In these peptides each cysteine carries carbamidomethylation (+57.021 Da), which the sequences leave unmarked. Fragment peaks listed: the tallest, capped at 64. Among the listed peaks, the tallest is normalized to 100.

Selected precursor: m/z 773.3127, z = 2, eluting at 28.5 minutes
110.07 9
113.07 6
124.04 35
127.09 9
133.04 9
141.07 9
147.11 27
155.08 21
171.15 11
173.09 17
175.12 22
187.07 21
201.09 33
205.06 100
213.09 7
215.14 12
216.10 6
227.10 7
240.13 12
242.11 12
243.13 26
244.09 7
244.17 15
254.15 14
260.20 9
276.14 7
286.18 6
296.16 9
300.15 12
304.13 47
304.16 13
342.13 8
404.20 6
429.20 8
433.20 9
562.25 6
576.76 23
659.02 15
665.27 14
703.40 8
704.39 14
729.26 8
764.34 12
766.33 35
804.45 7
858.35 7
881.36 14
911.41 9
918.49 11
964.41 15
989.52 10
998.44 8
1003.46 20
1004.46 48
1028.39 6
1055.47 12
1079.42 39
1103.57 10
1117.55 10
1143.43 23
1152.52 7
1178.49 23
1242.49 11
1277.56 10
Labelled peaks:
- b2-CH4SO, 141.07
- y1, 175.12
- b2, 205.06
- b3-CH4SO, 240.13
- a3, 276.14
- b3, 304.13
- y2, 304.16
- y3, 433.20
- y4, 562.25
- b6, 665.27
- y6, 766.33
- y7, 881.36
- y8-CH4SO, 964.41
- y8, 1028.39
- y9-CH4SO, 1079.42
- y9, 1143.43
- y10-CH4SO, 1178.49
- b11, 1242.49
- y11-CH4SO, 1277.56
Call: GM(ox)VVDM(ox)DGFEEER
ID confidence: almost certain, 99%
Theoretical neutral mass: 1544.6123 Da
Bonds covered: 10 of 12
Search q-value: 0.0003
From protein: Alanine--tRNA ligase (AARS1, A0A8P0TIT8)
Residues: 433-445
Organism: Canis lupus
Order taken from the database: G1-M2, G8-F9
Likely co-fragmented peptide: EALENANTNTEVLK (2+), giving y1 147.11, b2 201.09, y2 260.20, y6 703.40, y7 804.45, y8 918.49, y9 989.52, y10 1103.57

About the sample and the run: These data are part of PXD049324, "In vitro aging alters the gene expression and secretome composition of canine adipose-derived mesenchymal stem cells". Taxonomy: Canis lupus familiaris. The sample: strain: adipose-derived mesenchymal stem cells; material: secretome (conditioned culture medium); health: healthy donor; medium: serum-free DMEM low glucose, 48 h; extract: TCA/deoxycholate protein precipitation, trypsin digest. Peptides were produced with trypsin as the protease. Instrument of acquisition: Q Exactive Plus.